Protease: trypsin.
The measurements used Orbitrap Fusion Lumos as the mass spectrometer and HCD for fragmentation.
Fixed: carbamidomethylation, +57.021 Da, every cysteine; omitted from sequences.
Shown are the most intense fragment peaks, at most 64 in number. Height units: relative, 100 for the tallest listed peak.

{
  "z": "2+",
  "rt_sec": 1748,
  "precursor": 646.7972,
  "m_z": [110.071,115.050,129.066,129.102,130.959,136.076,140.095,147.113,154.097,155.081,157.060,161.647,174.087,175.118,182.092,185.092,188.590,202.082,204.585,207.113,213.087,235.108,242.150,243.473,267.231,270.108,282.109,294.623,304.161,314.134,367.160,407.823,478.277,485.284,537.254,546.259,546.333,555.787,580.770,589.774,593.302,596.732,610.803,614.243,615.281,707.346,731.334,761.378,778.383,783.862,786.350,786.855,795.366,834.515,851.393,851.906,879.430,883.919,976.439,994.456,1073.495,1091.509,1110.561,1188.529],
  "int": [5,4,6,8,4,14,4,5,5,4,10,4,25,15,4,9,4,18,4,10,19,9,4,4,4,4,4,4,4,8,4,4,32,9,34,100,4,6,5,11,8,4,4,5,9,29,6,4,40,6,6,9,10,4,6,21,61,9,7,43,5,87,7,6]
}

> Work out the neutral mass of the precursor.
1291.580 Da [(m/z − 1.00728) × 2].

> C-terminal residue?
R, arginine.

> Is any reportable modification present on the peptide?
No, there is none to report.

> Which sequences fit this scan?
1) NSPDTANDGFVR, 99%

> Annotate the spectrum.
174.09 [a2], 175.12 [y1], 185.09 [internal-SP], 202.08 [b2], 213.09 [internal-PD], 282.11 [b3-NH3], 314.13 [internal-PDT], 478.28 [y4], 537.25 [y10-H2O++], 546.26 [y10++], 580.77 [y11-H2O++], 589.77 [y11++], 593.30 [y5], 614.24 [internal-PDTAND], 707.35 [y6], 778.38 [y7], 879.43 [y8], 976.44 [y9-H2O], 994.46 [y9], 1073.50 [y10-H2O], 1091.51 [y10]

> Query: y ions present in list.
y1, y4, y5, y6, y7, y8, y9, y10 and y11.

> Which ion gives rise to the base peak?
What appears at m/z 546.259 is y10++, namely the last 10 residues (PDTANDGFVR), charge 2+.